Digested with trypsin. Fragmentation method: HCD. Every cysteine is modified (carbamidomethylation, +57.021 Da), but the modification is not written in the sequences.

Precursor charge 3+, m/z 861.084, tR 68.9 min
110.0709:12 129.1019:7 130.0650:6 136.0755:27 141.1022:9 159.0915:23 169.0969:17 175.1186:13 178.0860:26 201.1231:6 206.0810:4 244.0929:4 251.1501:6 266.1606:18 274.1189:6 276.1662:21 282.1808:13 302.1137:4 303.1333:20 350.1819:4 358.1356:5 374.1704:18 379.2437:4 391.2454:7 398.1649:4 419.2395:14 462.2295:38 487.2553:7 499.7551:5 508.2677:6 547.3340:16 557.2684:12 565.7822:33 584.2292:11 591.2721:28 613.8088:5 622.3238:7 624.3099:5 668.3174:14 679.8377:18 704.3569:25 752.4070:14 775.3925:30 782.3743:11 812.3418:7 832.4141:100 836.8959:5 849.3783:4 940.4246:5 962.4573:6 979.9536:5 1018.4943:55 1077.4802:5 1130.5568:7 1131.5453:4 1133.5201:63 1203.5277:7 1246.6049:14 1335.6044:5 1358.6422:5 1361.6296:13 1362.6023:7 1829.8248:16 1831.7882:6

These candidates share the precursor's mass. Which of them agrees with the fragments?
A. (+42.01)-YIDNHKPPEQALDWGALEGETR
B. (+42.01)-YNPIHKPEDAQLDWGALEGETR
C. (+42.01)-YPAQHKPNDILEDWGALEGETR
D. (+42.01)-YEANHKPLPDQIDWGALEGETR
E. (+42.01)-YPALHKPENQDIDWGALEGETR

The answer is (+42.01)-YPALHKPENQDIDWGALEGETR, option E. Count of matched b and y ions: 13 for A, 14 for B, 13 for C, 13 for D and 20 for E.

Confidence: 99%
Peak annotations: 175.1186 y_1; 276.1662 y_2; 462.2295 y_4; 591.2721 y_5; 704.3569 y_6; 775.3925 y_7; 832.4141 y_8; 1018.4943 y_9; 1133.5201 y_10; 1246.6049 y_11; 1361.6296 y_12; 1829.8248 y_16; 206.0810 b_1; 303.1333 b_2; 374.1704 b_3; 487.2553 b_4; 624.3099 b_5; 752.4070 b_6; 668.3174 b_11²⁺; 782.3743 b_13²⁺; 1131.5453 y_20-NH3²⁺; 178.0860 a_1; 141.1022 int(PA-CO); 169.0969 int(PA); 244.0929 int(EN); 251.1501 int(LH); 266.1606 int(HK); 274.1189 int(DW-CO); 282.1808 int(PAL); 302.1137 int(DW); 358.1356 int(NQD); 379.2437 int(LHK); 419.2395 int(PALH); 547.3340 int(PALHK); 584.2292 int(PENQD); 110.0709 Imm-H; 136.0755 Imm-Y; 159.0915 Imm-W